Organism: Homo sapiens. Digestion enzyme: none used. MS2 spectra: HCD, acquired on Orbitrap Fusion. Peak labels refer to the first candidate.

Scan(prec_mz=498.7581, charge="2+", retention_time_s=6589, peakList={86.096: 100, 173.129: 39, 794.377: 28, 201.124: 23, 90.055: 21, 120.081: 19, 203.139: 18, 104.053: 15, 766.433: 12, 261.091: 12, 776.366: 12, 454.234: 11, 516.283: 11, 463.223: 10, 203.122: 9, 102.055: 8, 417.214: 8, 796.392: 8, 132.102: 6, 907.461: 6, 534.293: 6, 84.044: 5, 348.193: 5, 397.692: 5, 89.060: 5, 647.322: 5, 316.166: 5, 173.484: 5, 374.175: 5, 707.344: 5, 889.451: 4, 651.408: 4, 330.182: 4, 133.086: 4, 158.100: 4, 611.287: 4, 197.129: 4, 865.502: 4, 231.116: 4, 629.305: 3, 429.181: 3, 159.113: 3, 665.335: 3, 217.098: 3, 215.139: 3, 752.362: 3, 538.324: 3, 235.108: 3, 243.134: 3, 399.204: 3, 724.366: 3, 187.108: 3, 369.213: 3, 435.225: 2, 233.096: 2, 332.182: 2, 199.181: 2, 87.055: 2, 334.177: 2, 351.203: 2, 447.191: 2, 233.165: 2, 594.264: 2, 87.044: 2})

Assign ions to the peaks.
y1 = 90.055; y2 = 203.139; y3 = 332.182; y4 = 463.223; y7 = 796.392; b2 = 201.124; b3 = 348.193; b4 = 435.225; b5 = 534.293; b6 = 665.335; b7 = 794.377; b8 = 907.461; b3-H2O = 330.182; b4-H2O = 417.214; b5-H2O = 516.283; b6-H2O = 647.322; b7-H2O = 776.366; b8-H2O = 889.451; a2 = 173.129; internal-SV-CO = 159.113; internal-SV = 187.108; internal-VM-CO = 203.122; internal-EL-CO = 215.139; internal-FS-H2O = 217.098; internal-VM = 231.116; internal-ME-CO = 233.096; internal-FS = 235.108; internal-EL = 243.134; internal-ME = 261.091; internal-FSV-H2O = 316.166; internal-FSV = 334.177; internal-MEL = 374.175; internal-SVME = 447.191; immonium E-H2O = 84.044; immonium L/I = 86.096; immonium E = 102.055; immonium M = 104.053; immonium F = 120.081

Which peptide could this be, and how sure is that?
SLFSVMELA
Conf.: 0.99
Alternative assignments: none found

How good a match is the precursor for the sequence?
Calculation gives m/z 498.7572, hence an error of +1.9 ppm.

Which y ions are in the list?
y1, y2, y3, y4 and y7.